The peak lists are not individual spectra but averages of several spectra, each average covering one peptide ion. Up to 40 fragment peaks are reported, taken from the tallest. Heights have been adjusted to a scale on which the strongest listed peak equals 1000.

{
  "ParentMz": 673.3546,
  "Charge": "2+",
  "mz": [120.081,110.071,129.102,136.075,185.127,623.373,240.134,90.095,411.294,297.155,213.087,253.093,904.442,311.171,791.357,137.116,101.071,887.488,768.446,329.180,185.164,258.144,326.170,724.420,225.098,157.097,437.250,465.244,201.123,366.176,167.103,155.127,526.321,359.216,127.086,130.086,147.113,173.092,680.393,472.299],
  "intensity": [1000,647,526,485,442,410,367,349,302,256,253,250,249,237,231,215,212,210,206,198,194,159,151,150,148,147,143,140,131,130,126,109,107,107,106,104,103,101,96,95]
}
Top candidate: GVTAIITMTESGR[+10.0083], probability 0.98
PTMs: a heavy SILAC label on R13
Formula: C49[13C]6H98N12[15N]4O20S
Monoisotopic mass: 1344.6947 Da
Share of listed intensity explained: 27%
Cleavages seen: 6 of 12
Protein: Pyruvate kinase II (pykA, P21599)
Assignments:
129.102  a2
157.097  b2
185.127  y1
240.134  b3-H2O
258.144  b3
311.171  b4-H2O
329.180  b4
791.357  y7
904.442  y8

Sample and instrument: The origin of the sample is Escherichia coli. The experiment used HCD for fragmentation.